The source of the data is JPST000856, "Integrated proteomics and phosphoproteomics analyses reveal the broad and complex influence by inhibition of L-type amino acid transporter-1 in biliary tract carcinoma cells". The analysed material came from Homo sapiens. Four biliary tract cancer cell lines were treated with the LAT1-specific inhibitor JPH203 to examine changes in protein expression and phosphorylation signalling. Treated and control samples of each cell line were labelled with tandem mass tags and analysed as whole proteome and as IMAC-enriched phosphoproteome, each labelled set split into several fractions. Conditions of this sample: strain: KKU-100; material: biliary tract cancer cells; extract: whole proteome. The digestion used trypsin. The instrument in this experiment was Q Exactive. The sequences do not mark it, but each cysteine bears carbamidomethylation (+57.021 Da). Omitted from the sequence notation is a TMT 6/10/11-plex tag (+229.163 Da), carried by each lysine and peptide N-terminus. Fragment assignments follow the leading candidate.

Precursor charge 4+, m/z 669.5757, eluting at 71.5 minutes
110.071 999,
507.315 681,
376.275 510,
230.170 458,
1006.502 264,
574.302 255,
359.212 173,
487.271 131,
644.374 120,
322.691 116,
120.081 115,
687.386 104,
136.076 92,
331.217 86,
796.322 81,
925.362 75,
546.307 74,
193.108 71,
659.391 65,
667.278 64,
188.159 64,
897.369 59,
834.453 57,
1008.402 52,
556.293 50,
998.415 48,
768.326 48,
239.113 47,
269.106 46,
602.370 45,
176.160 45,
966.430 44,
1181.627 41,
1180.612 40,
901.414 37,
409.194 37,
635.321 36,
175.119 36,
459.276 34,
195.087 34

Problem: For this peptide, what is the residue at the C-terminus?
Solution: Lysine, K.

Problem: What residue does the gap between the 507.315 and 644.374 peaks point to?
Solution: Gap of 137.059 observed, consistent with residue mass 137.059 for histidine (H).

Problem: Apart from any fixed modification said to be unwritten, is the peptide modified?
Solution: No, none to report.

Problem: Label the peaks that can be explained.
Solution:
* 376.28 = y1
* 507.32 = y2
* 644.37 = y3
* 322.69 = y3 2+
* 359.21 = b1
* 487.27 = b2
* 574.30 = b3
* 687.39 = b4
* 834.45 = b5
* 1006.50 = b7
* 901.41 = b13 2+
* 556.29 = b3-H2O
* 331.22 = a1
* 459.28 = a2
* 546.31 = a3
* 659.39 = a4
* 239.11 = TH internal
* 269.11 = HM internal
* 409.19 = DHR internal
* 110.07 = imm. H
* 120.08 = imm. F
* 230.17 = tag ion

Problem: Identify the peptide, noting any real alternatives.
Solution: EQSIFGDHRDEEEETHMK
Estimated probability: 99%
Other candidates: none found